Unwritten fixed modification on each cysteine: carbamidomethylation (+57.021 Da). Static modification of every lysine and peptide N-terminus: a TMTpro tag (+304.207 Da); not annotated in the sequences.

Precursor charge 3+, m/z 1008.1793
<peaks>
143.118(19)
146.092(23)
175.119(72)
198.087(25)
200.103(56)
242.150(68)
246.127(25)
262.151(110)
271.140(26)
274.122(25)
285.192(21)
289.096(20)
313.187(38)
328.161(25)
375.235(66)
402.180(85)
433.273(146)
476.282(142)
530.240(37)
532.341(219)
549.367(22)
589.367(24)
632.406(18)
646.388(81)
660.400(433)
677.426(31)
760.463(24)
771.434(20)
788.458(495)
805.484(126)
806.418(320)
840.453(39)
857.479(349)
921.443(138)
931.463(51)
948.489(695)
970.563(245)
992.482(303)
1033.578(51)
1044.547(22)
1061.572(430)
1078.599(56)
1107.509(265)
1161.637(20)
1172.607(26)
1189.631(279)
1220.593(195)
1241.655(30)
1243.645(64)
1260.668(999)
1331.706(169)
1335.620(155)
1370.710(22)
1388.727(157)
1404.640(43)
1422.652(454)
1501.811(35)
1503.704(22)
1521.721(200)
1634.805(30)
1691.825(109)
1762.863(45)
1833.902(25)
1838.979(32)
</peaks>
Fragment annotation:
mz,ion
175.119,y1 +R
262.151,y2 +S
375.235,y3 +L
476.282,y4 +T
589.367,y5 +L
646.388,y6 +G
806.418,y7 +C
921.443,y8 +D
992.482,y9 +A
1107.509,y10 +D
1220.593,y11 +L
1335.620,y12 +D
1422.652,y13 +S
1521.721,y14 +V
1634.805,y15 +L
1691.825,y16 +G
1762.863,y17 +A
1833.902,y18 +A
433.273,b1 +Q
532.341,b2 +V
660.400,b3 +Q
788.458,b4 +Q
948.489,b5 +C
1061.572,b6 +L
1189.631,b7 +Q
1260.668,b8 +A
1331.706,b9 +A
1388.727,b10 +G
1501.811,b11 +L
1404.640,y13-H2O
1503.704,y14-H2O
771.434,b4-NH3
931.463,b5-NH3
1044.547,b6-NH3
1172.607,b7-NH3
1243.645,b8-NH3
1370.710,b10-H2O
632.406,a3
760.463,a4
1033.578,a6
1161.637,a7
200.103,internal QA
242.150,internal LQ
246.127,internal CL-CO
271.140,internal QAA
274.122,internal CL
289.096,internal QC
313.187,internal LQA
328.161,internal QAAG
402.180,internal QCL
530.240,internal QQCL
Best candidate: QVQQCLQAAGLVSDLDADCGLTLSR
Conf.: 0.99
Other candidates: n/a
Elemental formula: C119[13C]7H213N35[15N]2O44S2
Calculated monoisotopic mass: 3021.5184 Da
Precursor error: -0.8 ppm
Bonds covered: 24 of 24

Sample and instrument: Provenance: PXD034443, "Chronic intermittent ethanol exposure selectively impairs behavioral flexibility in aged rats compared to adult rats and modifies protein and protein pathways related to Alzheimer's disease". Derived from Rattus norvegicus. The sample: material: hippocampus; time: aged (70 weeks old at start); tmt mix: ethanol gavage and water gavage rats; fraction: 23. Proteolysis was carried out with trypsin. The mass spectrometer was Q Exactive HF.